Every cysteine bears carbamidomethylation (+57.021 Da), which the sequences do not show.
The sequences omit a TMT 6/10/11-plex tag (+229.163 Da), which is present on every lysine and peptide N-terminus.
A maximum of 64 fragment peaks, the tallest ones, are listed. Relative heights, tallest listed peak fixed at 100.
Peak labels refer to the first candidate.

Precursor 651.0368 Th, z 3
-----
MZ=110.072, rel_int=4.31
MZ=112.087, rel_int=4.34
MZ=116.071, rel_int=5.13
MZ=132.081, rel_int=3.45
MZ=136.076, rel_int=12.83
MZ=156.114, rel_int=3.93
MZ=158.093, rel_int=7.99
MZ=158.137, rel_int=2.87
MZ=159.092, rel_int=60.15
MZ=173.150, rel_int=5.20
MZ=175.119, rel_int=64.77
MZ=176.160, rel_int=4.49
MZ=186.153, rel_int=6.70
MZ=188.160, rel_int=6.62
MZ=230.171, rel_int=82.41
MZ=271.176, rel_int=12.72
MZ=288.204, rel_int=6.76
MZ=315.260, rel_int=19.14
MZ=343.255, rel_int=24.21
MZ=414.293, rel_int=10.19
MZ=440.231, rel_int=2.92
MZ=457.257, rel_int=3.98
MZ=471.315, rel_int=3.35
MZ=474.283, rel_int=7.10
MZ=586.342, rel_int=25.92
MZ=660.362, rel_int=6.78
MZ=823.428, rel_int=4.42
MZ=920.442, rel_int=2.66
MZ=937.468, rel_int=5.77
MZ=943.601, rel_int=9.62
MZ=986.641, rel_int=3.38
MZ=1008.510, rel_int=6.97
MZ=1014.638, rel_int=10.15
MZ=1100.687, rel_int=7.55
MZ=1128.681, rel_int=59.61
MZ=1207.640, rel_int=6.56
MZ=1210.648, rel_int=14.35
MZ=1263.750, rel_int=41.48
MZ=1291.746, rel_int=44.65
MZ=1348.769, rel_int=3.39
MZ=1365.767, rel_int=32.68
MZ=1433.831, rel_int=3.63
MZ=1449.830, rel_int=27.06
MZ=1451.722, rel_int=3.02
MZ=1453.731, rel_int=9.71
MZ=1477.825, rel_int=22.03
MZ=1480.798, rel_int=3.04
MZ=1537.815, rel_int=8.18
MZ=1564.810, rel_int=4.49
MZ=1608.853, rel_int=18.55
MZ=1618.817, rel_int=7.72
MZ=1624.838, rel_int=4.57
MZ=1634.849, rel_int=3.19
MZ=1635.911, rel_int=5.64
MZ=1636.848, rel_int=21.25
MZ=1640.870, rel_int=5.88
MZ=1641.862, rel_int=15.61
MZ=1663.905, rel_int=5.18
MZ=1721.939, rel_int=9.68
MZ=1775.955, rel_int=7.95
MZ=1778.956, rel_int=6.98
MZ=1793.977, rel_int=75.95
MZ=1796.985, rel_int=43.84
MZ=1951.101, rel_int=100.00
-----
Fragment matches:
parent	1951.101
whole tag	230.171
y1	175.119
immonium W	159.092
b7	1128.681
b8	1291.746
a8	1263.750
y8	1365.767
a9	1449.830
b4	586.342
b1	343.255
b9	1477.825
a1	315.260
y11	1608.853
immonium Y	136.076
y2-NH3	271.176
b2	414.293
b6	1014.638
b5	943.601
y10	1537.815
y1-NH3	158.093
a7	1100.687
y3	474.283
y7	1008.510
y4	660.362
y2	288.204
y6	937.468
a10	1635.911
b10	1663.905
y5	823.428
immonium R-NH3	112.087
y3-NH3	457.257
a6	986.641
b3	471.315
y9	1480.798
y6-NH3	920.442
Peptide: LAGDKANYWWLR
Posterior probability: 99%
Modifications: only the fixed ones | Calculated mass: 1950.0881 Da | Matched intensity: 72% | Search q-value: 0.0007 | Source protein: Bifunctional purine biosynthesis protein ATIC (ATIC, P31939) | Protein positions: 457-468

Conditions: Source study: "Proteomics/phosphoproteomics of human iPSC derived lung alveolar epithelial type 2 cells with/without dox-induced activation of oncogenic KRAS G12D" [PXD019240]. In terms of species, the sample is from Homo sapiens. Experimental condition: strain: iPSC line with NKX2-1 GFP and SFTPC tdTomato reporters; material: iPSC-derived alveolar epithelial type 2 cells; genotype: doxycycline-inducible KRAS G12D in AAVS1; extract: whole proteome; tmt mix: doxycycline vs vehicle. Protein digestion was performed with trypsin. What were the spectra measured on? Q Exactive HF-X. Note that fragments of known charge are reported as if singly charged.